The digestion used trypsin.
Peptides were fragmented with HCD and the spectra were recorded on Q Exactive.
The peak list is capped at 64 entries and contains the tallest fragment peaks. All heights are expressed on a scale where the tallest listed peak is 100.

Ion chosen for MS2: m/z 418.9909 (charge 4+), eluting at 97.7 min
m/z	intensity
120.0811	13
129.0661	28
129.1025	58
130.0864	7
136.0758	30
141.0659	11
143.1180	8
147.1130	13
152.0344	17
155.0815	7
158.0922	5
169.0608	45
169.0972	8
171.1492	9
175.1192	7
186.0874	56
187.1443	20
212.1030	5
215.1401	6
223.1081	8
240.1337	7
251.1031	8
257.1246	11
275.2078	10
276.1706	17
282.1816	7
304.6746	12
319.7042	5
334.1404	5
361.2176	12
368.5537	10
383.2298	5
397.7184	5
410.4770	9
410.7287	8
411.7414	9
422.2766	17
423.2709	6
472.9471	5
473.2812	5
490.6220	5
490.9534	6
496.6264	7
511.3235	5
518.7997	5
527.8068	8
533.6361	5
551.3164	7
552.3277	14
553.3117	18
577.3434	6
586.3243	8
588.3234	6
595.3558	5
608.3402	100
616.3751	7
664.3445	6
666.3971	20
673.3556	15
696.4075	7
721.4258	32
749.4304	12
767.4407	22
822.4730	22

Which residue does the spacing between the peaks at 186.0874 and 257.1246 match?
Spacing 71.0372 -> alanine (A), residue mass 71.0371.

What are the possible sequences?
GQAGQKPALTIGEFKK
How sure: 99%
Runners-up: none close

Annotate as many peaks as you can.
ion	m/z
imm(F)	120.0811
int AG	129.0661
y1-H2O	129.1025
y1-NH3	130.0864
y1	147.1130
a2	158.0922
b2-NH3	169.0608
int PA	169.0972
b2	186.0874
int LT-CO	187.1443
int LT	215.1401
b3	257.1246
y2	275.2078
int FK	276.1706
int PAL	282.1816
y5²⁺	304.6746
int GEF	334.1404
y6²⁺	361.2176
y10³⁺	368.5537
int PALT	383.2298
y7²⁺	411.7414
y3	422.2766
y13³⁺	472.9471
y13³⁺ 13C	473.2812
y14³⁺	496.6264
y4	551.3164
y10²⁺	552.3277
y5	608.3402
y11²⁺	616.3751
y6	721.4258
y7	822.4730